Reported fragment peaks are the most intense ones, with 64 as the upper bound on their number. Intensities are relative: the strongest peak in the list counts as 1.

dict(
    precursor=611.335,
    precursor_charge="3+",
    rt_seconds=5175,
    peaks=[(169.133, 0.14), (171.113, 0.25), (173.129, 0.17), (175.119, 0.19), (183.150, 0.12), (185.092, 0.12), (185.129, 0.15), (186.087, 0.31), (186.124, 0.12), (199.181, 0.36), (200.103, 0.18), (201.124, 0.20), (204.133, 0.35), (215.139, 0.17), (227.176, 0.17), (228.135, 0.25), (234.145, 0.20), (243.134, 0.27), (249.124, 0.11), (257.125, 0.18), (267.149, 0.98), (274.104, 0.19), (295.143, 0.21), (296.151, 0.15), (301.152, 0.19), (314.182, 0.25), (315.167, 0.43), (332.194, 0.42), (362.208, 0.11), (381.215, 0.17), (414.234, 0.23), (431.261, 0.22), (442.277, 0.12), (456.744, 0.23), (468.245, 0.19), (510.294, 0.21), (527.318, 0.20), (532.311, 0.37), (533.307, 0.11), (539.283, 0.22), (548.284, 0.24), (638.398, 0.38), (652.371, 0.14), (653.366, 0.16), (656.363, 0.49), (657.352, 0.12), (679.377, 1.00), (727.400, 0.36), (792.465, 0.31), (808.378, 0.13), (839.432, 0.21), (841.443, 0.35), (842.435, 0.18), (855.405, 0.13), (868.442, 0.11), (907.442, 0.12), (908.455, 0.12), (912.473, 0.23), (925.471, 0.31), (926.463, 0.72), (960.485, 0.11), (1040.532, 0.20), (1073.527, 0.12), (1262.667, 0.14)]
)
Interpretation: K[+57.0215]DLLEANAQIFTVQGK [moderate, 70%]; else [+57.0215]-KDLLEANAQIFTVQGK [very weak, 15%]
Taxon: Cupriavidus metallidurans
Explained peaks, taking the likeliest candidate: y2 (204.133), y3 (332.194), y4 (431.261), y5 (532.311), y6 (679.377), y7 (792.465), b2 (301.152), b3 (414.234), b4 (527.318), b5 (656.363), b6 (727.400), b7 (841.443), b8 (912.473), b8^2 (456.744), b9 (1040.532), y2-H2O (186.124), y3-H2O (314.182), y3-NH3 (315.167), b4-NH3 (510.294), int(ANA) (257.125), int(IFT) (362.208)

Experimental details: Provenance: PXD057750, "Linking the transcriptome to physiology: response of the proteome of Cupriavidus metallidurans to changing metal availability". Material from Cupriavidus metallidurans CH34 was analysed. Recorded for this sample: medium: Tris-buffered mineral salt medium with sodium gluconate. Protease for the digest: trypsin. Mass spectrometer Orbitrap Exploris 480, fragmentation HCD.